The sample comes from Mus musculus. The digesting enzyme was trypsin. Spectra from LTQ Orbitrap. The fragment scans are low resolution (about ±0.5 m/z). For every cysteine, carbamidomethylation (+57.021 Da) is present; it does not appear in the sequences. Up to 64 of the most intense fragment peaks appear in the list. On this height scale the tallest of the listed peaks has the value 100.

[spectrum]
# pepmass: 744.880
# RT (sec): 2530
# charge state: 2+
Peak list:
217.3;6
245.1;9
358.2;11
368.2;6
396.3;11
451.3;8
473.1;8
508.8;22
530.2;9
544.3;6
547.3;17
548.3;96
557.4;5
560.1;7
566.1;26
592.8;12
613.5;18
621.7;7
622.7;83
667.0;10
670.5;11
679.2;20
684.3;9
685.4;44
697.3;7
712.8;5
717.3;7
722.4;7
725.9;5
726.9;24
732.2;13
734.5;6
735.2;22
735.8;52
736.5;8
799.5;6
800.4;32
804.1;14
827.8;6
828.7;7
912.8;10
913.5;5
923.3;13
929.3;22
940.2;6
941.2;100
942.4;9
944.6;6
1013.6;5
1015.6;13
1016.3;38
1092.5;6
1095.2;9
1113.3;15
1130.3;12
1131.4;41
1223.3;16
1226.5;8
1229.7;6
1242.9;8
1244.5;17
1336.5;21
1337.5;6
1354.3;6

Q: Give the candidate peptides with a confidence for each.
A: MLLDSEDHPGQLK[+6.0201]
How sure: very strong, 99%

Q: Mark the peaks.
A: b2 245.1 | b3 358.2 | y4 451.3 | b4 473.1 | y9++ 508.8 | y5-H2O 530.2 | y5 548.3 | b5 560.1 | y10++ 566.1 | y11++ 622.7 | y12++ 679.2 | y6 685.4 | precursor-H2O++ 735.8 | y7 800.4 | b7 804.1 | b8-H2O 923.3 | y8 929.3 | b8 941.2 | b8 iso1 942.4 | y9 1016.3 | b10 1095.2 | y10-H2O 1113.3 | y10 1131.4 | b11 1223.3 | y11-H2O 1226.5 | y11 1244.5 | b12 1336.5 | b12 iso1 1337.5

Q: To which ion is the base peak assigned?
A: Ion: b8. m/z: 941.2. Corresponds to the first 8 residues (MLLDSEDH), charge 1+.

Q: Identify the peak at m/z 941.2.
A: m/z 941.2: b8, the first 8 residues (MLLDSEDH), charge 1+.